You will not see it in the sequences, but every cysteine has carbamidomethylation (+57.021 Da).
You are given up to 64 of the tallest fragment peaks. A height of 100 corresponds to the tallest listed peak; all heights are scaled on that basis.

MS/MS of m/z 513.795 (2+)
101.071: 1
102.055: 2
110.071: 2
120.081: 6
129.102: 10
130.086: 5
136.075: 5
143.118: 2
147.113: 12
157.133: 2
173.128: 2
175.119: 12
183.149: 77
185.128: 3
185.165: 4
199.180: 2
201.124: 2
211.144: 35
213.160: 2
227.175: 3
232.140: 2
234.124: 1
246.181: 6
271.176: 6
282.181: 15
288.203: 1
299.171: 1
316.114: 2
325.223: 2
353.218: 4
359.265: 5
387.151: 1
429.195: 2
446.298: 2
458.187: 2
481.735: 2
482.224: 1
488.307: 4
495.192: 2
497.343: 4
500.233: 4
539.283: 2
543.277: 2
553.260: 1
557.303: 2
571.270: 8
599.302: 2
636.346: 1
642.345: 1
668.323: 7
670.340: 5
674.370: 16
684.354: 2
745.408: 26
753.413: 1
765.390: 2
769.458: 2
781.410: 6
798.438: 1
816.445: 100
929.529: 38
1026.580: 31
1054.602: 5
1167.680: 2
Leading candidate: PLAAGEELVK
Est. probability: 99%
Monoisotopic mass: 1025.5757 Da | Explained intensity: 81% | Backbone bonds with an ion: 8 of 9 | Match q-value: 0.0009 | Measured neutral mass: 1025.575 Da | Order not shown by the fragments: G5-E6
Fragment matches:
147.11 → y1
246.18 → y2
359.27 → y3
488.31 → y4
674.37 → y6
745.41 → y7
816.45 → y8
929.53 → y9
211.14 → b2
282.18 → b3
353.22 → b4
539.28 → b6
668.32 → b7
781.41 → b8
129.10 → y1-18
130.09 → y1-17
798.44 → y8-18
183.15 → a2
325.22 → a4
753.41 → a8
1026.58 → precursor
157.13 → internal LA-28
185.13 → internal LA
185.17 → internal LV-28
213.16 → internal LV
316.11 → internal GEE
387.15 → internal AGEE
429.20 → internal GEEL
102.06 → imm E

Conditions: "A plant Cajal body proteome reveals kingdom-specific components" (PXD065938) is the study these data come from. The sample was taken from Nicotiana benthamiana. Formaldehyde-fixed leaves; FANS then FAPS of CoilinA-GFP particles, ultracentrifugation; or TurboID biotin labelling with streptavidin enrichment. SDS-PAGE in-gel digestion, C18 StageTips; nanoLC-MS/MS on Exploris 480 (top20 HCD) or Q Exactive HF (top7). Peptides were generated by digestion with trypsin. Multiply charged fragments may be listed at their singly charged m/z, since the data were charge-deconvoluted.